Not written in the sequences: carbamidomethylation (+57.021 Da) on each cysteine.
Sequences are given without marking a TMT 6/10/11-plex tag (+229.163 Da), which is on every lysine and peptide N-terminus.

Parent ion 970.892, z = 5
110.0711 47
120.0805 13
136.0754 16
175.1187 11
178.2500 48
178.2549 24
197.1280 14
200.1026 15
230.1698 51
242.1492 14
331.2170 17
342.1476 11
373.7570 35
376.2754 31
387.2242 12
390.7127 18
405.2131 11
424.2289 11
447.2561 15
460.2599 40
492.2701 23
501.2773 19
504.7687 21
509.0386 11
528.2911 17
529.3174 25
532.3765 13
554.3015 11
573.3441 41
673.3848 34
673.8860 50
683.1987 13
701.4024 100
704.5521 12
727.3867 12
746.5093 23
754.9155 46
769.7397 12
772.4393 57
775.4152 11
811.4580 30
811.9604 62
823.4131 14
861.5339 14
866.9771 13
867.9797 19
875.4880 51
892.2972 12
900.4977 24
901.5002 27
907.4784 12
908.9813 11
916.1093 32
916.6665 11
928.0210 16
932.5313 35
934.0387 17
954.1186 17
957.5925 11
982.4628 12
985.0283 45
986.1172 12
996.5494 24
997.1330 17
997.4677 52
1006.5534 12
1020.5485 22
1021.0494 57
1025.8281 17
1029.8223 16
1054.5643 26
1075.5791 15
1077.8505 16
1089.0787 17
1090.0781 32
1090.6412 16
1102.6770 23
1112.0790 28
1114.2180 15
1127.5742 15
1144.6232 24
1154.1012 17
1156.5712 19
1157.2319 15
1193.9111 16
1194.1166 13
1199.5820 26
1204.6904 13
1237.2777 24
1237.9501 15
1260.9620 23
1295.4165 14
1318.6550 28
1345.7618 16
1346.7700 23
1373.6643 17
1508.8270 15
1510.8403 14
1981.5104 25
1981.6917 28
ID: TELQAQTAALEQAIRDAHECYDDEIQLYNEQIDTLRK
Conf.: 0.99
Modifications: only the fixed ones
Elemental formula: C202[13C]8H335N55[15N]2O72S
Monoisotopic mass: 4849.4234 Da
Intensity explained: 43%
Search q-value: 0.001
Protein's organism: Bos taurus
Precursor neutral mass: 4849.424 Da
Residues whose order the peaks leave open: T7-D16, E19-D23, E24-I25, N29-E30, Q31-I32, T34-L35
Peaks accounted for: 701.4024 = b4; 772.4393 = b5; 875.4880 = y12++; 230.1698 = whole tag; 673.8860 = y9++ isotope; 110.0711 = imm(H); 754.9155 = y10++; 985.0283 = b16++; 573.3441 = b3; 460.2599 = b2; 373.7570 = y4++; 673.3848 = y9++; 376.2754 = y1; 811.4580 = y11++; 901.5002 = b6 isotope; 1054.5643 = b8-H2O; 900.4977 = b6; 996.5494 = y14++; 746.5093 = y4; 1346.7700 = y9 isotope; 1102.6770 = y7; 1020.5485 = b17++; 1089.0787 = b18++; 331.2170 = b1; 1345.7618 = y9; 136.0754 = imm(Y); 1508.8270 = y10; 861.5339 = y5; 532.3765 = y2; 866.9771 = y12-NH3++; 405.2131 = int(QLY); 957.5925 = y6-NH3

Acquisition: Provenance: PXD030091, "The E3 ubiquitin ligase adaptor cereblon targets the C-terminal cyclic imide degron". Species in the dataset: Homo sapiens and Bos taurus. Sample details: material: eye lens; extract: tryptic peptides, high-pH reversed-phase fraction; fraction: 4. Proteolysis: trypsin. Recorded with HCD fragmentation (instrument: Orbitrap Fusion Lumos).